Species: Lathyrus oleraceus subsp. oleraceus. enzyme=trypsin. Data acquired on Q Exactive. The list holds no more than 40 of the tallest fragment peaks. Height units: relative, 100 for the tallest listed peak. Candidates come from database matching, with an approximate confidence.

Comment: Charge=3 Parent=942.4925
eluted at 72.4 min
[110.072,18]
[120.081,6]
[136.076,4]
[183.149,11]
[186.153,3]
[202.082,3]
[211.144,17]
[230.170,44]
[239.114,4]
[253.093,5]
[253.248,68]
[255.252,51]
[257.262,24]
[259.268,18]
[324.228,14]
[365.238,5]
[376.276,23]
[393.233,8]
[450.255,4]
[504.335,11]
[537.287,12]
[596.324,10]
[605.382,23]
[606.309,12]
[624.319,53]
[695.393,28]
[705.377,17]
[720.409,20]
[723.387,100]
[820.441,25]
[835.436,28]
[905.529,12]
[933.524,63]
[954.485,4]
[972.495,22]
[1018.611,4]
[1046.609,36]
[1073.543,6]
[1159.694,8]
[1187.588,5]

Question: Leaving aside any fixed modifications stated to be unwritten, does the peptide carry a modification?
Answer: Yes. To be listed: a TMT 6/10/11-plex tag on the N-terminus and a TMT 6/10/11-plex tag on K21.

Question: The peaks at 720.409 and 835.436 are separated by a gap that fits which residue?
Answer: For a gap of 115.027, the match is aspartate (D), with residue mass 115.027.

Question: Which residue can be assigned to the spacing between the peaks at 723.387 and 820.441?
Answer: The peaks are 97.054 apart, matching proline (P) with residue mass 97.053.

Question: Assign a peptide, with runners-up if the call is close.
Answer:
1. [TMT6plex]-YGSSVPLLLMNSFNTHDDTQK[TMT6plex]	secure, 99%

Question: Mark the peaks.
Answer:
* 376.276 = y1
* 504.335 = y2
* 605.382 = y3
* 720.409 = y4
* 835.436 = y5
* 972.495 = y6
* 1073.543 = y7
* 1187.588 = y8
* 393.233 = b1
* 450.255 = b2
* 537.287 = b3
* 624.319 = b4
* 723.387 = b5
* 820.441 = b6
* 933.524 = b7
* 1046.609 = b8
* 1159.694 = b9
* 954.485 = y6-18
* 606.309 = b4-18
* 705.377 = b5-18
* 365.238 = a1
* 596.324 = a4
* 695.393 = a5
* 905.529 = a7
* 1018.611 = a8
* 183.149 = int PL-28
* 202.082 = int NS
* 211.144 = int PL
* 239.114 = int TH
* 253.093 = int HD
* 324.228 = int PLL
* 110.072 = imm. H
* 120.081 = imm. F
* 136.076 = imm. Y
* 230.170 = cleaved tag

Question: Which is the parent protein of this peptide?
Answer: UTP--glucose-1-phosphate uridylyltransferase (KIW84_021447, A0A9D4Y9Y0, Pisum sativum), residues 127 to 147.